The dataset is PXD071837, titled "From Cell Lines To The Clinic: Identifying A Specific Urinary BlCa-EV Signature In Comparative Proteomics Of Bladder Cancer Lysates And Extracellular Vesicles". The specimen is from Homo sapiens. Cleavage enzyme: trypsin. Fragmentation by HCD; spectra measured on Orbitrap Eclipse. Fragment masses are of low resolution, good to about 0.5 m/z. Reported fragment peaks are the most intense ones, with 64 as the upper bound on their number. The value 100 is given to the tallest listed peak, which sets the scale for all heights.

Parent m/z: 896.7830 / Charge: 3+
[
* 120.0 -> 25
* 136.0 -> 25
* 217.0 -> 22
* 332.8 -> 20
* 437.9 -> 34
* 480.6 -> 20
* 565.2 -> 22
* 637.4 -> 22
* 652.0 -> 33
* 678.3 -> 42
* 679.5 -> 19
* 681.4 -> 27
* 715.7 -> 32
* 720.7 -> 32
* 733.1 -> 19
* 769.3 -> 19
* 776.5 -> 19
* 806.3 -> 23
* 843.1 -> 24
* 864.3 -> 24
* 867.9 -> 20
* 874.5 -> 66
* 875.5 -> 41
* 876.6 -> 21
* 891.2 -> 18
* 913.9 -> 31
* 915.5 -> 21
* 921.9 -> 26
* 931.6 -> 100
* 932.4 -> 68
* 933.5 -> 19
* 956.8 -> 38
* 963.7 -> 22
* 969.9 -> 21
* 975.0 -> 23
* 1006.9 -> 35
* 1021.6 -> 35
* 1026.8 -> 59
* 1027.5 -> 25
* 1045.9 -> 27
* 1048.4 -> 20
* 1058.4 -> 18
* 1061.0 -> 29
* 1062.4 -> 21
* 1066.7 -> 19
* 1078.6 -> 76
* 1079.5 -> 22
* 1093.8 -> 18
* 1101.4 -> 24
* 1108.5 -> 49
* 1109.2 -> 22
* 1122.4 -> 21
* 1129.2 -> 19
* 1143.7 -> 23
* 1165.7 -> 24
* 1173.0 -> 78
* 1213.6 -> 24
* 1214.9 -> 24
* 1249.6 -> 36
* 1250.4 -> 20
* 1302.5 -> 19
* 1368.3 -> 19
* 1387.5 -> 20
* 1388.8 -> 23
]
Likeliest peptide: DETGAYLIDRDPTYFGPVLNYLR
Posterior probability: 0.99
Molecular formula: C123H182N30O38
Calculated monoisotopic mass: 2687.3231 Da
Intensity explained: 50%
Bond coverage: 11 of 22
Protein match: BTB/POZ domain-containing protein KCTD5 (KCTD5, Q9NXV2)
Order not shown by the fragments: D1-G4, D9-D11, P12-Y14, L19-R23
Annotated peaks:
678.3 y5
874.5 y7 +PV
437.9 y7^2+
931.6 y8 +G
1078.6 y9 +F
720.7 y12^2+ +PTY
913.9 y15^2+ +DRD
969.9 y16^2+ +I
1026.8 y17^2+ +L
1108.5 y18^2+ +Y
1143.7 y19^2+ +A
637.4 b6
1249.6 b11
806.3 b14^2+ +PTY
956.8 b17^2+ +FGP
1213.6 y21-H2O^2+
217.0 a2
565.2 y4 or y14-H2O^3+
120.0 immonium F
136.0 immonium Y
679.5 y5 13C
875.5 y7 13C
932.4 y8 13C
1079.5 y9 13C
1250.4 b11 13C